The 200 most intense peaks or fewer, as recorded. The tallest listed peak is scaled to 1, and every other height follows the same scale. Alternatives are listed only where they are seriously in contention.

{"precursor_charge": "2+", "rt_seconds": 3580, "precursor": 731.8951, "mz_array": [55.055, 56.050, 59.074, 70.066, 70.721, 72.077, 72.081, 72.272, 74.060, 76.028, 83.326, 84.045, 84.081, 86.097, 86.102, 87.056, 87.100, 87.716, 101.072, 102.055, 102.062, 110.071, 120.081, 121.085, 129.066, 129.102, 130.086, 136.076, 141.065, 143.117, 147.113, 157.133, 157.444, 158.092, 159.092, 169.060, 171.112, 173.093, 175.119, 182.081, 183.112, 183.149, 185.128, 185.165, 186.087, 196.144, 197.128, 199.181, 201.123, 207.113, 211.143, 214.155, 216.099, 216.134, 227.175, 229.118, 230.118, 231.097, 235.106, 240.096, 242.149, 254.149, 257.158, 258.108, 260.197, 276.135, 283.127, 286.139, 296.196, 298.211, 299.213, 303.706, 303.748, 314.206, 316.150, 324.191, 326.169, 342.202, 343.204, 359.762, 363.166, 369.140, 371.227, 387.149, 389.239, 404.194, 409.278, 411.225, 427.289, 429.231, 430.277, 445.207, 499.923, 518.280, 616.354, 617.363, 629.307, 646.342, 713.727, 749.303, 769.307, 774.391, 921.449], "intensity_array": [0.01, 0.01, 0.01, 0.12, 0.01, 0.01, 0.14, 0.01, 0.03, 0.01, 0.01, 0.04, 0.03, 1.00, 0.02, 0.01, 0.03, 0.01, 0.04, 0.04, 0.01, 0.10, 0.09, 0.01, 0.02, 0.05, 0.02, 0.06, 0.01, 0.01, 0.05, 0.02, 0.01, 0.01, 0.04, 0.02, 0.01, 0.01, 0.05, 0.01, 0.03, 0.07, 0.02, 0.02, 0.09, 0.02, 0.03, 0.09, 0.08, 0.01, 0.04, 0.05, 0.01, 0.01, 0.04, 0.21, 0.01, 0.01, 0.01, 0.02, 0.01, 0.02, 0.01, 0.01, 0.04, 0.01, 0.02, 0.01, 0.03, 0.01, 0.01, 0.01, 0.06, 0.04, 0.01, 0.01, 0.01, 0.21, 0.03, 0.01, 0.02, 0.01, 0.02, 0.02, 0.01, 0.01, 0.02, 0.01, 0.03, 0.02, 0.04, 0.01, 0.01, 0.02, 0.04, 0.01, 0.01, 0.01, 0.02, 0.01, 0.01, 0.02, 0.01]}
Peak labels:
147.113: y1
260.197: y2
389.239: y3
518.280: y4
646.342: y5
229.118: b2
342.202: b3
129.102: y1-H2O
130.086: y1-NH3
371.227: y3-H2O
324.191: b3-H2O
201.123: a2
314.206: a3
199.181: int LL-CO
207.113: int SF-CO
227.175: int LL
235.106: int SF
240.096: int QE-H2O
258.108: int QE
276.135: int FQ
363.166: int SFQ
369.140: int QEE-H2O
387.149: int QEE
404.194: int FQQ
429.231: int DLLS
84.045: imm(E-H2O)
84.081: imm(K-NH3)
86.097: imm(L/I)
101.072: imm(Q)
102.055: imm(E)
120.081: imm(F)
87.100: imm(L/I) 13C
121.085: imm(F) 13C
343.204: b3 13C
Suggested sequence: LDLLSFQQEELK - confident, 99%
Modified residues: none | Cleavages seen: 7 of 11 | Measured neutral mass: 1461.776 Da

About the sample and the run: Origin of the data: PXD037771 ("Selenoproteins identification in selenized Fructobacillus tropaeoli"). In terms of species, the sample is from Fructobacillus tropaeoli. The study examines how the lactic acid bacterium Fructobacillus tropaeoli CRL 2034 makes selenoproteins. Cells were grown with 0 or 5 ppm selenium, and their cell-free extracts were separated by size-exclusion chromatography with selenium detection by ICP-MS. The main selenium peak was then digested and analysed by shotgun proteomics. Digestion protease: trypsin. Spectra from Q Exactive HF, fragmentation method HCD.